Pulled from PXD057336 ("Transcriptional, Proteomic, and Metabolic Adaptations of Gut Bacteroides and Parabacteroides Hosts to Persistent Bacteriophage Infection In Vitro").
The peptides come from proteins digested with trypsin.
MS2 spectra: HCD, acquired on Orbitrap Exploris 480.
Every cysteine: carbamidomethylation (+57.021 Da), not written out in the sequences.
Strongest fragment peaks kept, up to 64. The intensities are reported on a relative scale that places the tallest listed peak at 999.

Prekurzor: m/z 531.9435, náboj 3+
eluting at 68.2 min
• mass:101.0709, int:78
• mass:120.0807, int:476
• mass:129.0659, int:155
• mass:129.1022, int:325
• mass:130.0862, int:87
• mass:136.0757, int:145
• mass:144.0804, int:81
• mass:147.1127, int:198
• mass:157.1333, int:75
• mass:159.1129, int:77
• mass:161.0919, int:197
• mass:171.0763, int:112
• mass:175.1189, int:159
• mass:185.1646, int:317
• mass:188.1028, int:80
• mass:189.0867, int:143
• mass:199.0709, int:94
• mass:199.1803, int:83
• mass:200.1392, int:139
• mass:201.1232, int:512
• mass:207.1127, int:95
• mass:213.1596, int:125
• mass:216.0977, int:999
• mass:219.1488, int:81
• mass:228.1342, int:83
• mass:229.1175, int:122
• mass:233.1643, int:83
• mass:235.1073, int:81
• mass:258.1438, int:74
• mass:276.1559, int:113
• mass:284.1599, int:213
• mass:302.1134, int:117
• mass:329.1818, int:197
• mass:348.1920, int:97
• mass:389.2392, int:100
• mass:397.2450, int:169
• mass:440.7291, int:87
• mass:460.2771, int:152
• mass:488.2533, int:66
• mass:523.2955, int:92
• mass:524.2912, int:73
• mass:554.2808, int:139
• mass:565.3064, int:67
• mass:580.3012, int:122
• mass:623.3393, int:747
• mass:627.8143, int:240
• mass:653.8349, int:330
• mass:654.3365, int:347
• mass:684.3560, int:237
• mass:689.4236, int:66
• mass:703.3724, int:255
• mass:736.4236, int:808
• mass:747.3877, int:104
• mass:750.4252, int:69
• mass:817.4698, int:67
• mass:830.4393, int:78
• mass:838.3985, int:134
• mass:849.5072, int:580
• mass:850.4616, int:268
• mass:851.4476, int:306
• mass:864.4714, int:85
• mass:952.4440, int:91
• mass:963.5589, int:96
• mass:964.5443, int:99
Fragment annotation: imm(Q) (101.0709), imm(F) (120.0807), a_2 (161.0919), b_2-H2O (171.0763), y_1 (175.1189), b_2 (189.0867), y_9++ (580.3012), y_10++ (653.8349), y_10++ M+1 (654.3365), y_11++ (703.3724)
Shortlist:
* TSVFDEEEKQLLR 90%
Modifications: none | Calculated monoisotopic mass: 1592.8046 Da | Precursor mass error: +2.6 ppm | Cleavages seen: 4 of 12 | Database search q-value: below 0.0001 | Observed mass: 1592.809 Da | Order not shown by the fragments: T1-S2, D5-L12
Likely interfering peptide: TNILYAIEK (2+, m/z 532.80): y_1 (147.1127), b_2 (216.0977), y_2 (276.1559), b_3 (329.1818), y_3 (389.2392), y_4 (460.2771), y_5 (623.3393), y_6 (736.4236), y_7 (849.5072)